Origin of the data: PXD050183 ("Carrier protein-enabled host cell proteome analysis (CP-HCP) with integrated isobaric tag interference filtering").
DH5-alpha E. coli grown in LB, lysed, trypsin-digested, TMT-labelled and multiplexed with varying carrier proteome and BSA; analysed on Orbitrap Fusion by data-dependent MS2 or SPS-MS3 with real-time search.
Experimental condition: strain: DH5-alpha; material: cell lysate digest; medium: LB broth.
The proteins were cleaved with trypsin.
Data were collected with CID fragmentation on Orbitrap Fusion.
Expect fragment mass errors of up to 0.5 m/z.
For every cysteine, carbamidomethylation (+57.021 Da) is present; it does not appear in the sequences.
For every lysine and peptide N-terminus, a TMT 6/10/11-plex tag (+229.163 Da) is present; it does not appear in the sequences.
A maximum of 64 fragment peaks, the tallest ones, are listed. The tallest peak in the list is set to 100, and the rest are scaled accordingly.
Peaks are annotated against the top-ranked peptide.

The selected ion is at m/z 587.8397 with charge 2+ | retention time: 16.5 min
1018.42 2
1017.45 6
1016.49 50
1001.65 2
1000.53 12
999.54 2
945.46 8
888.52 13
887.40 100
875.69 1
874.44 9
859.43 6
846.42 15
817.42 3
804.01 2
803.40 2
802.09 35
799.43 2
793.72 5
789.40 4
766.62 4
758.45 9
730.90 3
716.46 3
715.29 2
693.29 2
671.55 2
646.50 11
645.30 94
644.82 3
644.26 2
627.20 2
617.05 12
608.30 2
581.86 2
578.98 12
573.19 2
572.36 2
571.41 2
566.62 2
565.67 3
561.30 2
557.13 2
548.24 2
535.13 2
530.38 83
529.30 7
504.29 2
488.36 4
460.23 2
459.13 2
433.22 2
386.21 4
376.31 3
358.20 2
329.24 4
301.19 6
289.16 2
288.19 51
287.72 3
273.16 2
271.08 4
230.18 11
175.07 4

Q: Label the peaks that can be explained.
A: 175.07 y1 +R; 288.19 y2 +I; 530.38 y4 +IE; 645.30 y5 +D; 716.46 y6 +A; 817.42 y7 +T; 874.44 y8 +G; 301.19 b1 +A; 358.20 b2 +G; 459.13 b3 +T; 758.45 b6 +ADI; 887.40 b7 +E; 1000.53 b8 +I; 271.08 y2-NH3; 799.43 y7-H2O; 273.16 a1; 859.43 a7; 578.98 precursor-H2O^2+; 888.52 b7 isotope; 1001.65 b8 isotope

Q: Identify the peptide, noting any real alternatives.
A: AGTADIEIR
Probability: 99%
Not ruled out: none

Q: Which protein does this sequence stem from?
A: Phosphoheptose isomerase (gmhA, P63225), residues 153 to 161.